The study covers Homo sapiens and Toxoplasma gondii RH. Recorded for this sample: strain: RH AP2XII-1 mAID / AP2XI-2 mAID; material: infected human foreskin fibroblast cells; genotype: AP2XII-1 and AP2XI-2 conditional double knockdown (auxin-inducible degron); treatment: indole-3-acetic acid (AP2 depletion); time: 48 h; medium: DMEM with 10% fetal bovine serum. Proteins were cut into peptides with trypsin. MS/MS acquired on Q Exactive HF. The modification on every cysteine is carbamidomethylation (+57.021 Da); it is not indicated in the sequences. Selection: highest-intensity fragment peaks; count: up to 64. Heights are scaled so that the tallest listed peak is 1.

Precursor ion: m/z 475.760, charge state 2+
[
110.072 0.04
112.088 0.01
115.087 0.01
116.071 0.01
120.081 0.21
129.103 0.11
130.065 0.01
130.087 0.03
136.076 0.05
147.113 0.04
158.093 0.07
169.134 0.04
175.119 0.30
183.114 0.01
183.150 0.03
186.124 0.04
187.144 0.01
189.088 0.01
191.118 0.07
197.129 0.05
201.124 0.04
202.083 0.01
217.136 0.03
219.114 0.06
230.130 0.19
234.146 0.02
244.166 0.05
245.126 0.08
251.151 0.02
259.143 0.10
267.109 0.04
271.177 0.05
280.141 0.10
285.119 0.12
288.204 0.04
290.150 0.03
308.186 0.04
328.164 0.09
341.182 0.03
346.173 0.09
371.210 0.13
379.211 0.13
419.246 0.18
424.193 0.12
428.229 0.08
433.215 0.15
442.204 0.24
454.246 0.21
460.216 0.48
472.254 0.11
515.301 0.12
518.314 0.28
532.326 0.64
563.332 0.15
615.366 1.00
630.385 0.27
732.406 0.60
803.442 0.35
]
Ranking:
  FAAEPFLR	0.99
Mods: none
Formula: C46H67N11O11
Explained intensity: 33%
Source protein: Uncharacterized protein (BN1205_031710, B9QND3)
Position in protein: 1956-1963
Organism: Toxoplasma gondii
Order not shown by the fragments: P5-F6
Peaks accounted for:
| m/z | ion |
|---|---|
| 112.088 | imm. R-NH3 |
| 120.081 | imm. F |
| 158.093 | y1-NH3 |
| 175.119 | y1 |
| 191.118 | a2 |
| 219.114 | b2 |
| 271.177 | y2-NH3 |
| 288.204 | y2 |
| 290.150 | b3 |
| 515.301 | y4-NH3 |
| 532.326 | y4 |
| 732.406 | y6 |
| 803.442 | y7 |